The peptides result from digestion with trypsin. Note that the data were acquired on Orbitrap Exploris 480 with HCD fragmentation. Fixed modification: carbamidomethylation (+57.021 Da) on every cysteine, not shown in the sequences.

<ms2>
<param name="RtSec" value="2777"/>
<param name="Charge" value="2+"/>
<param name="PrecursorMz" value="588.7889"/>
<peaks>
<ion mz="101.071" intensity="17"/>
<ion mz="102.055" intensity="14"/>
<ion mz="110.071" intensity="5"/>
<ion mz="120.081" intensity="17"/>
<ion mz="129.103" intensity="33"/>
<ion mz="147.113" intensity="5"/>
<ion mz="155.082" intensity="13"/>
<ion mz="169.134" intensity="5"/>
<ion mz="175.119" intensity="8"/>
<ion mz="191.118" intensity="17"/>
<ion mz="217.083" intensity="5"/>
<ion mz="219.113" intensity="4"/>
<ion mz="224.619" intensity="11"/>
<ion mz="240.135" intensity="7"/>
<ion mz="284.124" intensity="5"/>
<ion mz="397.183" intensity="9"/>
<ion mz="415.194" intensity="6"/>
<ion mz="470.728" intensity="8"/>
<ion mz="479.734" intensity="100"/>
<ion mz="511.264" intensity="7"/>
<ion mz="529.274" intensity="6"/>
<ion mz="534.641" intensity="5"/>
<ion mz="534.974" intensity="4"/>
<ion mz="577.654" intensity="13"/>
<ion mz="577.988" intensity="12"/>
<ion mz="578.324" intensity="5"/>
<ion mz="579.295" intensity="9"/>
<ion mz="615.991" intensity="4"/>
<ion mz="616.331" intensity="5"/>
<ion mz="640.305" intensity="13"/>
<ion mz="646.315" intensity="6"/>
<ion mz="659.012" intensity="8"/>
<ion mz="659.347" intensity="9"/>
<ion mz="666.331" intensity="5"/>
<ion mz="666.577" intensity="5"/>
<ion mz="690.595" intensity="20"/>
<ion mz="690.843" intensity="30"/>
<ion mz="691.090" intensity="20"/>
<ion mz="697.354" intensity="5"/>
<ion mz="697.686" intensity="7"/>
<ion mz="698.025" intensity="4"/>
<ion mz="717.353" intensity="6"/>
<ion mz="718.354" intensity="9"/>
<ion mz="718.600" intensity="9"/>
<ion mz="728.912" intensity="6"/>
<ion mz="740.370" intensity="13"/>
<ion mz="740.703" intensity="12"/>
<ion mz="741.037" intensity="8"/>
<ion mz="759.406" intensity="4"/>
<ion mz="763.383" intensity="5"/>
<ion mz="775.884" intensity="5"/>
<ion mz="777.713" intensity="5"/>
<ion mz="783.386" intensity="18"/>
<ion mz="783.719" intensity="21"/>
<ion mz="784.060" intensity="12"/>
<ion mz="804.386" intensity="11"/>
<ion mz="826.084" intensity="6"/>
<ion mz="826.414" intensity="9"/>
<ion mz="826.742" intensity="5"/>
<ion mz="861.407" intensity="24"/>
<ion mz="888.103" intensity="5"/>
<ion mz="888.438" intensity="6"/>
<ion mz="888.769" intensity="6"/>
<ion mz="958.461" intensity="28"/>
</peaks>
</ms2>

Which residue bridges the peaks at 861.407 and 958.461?
Peak-to-peak difference 97.054; matches proline (P), residue mass 97.053.

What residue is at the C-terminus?
R (arginine).

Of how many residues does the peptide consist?
Residues: 11.

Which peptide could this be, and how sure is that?
AFPGSAQDVER
ID confidence: firm

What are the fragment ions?
175.119 [y1] | 646.315 [y5] | 717.353 [y6] | 804.386 [y7] | 861.407 [y8] | 958.461 [y9] | 479.734 [y9^2] | 219.113 [b2] | 470.728 [y9-H2O^2] | 191.118 [a2] | 101.071 [Q immonium] | 102.055 [E immonium] | 120.081 [F immonium]

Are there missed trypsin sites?
The peptide contains none.